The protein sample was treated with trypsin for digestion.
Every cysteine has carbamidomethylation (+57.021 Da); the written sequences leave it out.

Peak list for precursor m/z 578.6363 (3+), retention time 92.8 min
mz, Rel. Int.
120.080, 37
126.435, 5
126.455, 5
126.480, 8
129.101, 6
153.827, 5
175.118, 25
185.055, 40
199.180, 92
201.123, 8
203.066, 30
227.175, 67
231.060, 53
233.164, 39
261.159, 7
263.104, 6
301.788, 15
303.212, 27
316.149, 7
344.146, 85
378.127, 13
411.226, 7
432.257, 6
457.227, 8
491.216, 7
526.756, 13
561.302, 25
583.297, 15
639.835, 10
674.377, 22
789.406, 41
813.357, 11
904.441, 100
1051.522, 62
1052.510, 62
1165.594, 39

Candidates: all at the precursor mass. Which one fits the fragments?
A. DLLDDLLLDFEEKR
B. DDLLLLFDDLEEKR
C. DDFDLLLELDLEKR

Answer: B (DDLLLLFDDLEEKR). Matched b and y ions stand at 5 for A, 11 for B and 5 for C.

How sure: 0.99
Fragment annotation:
mz,ion
120.080,imm F
175.118,y1
199.180,internal LL-CO
203.066,a2
227.175,internal LL
231.060,b2
233.164,internal LF-CO
261.159,internal LF
263.104,internal FD
303.212,y2
316.149,a3
344.146,b3
378.127,internal FDD
432.257,y3
457.227,b4
491.216,internal LFDD
561.302,y4
674.377,y5
789.406,y6
904.441,y7
1051.522,y8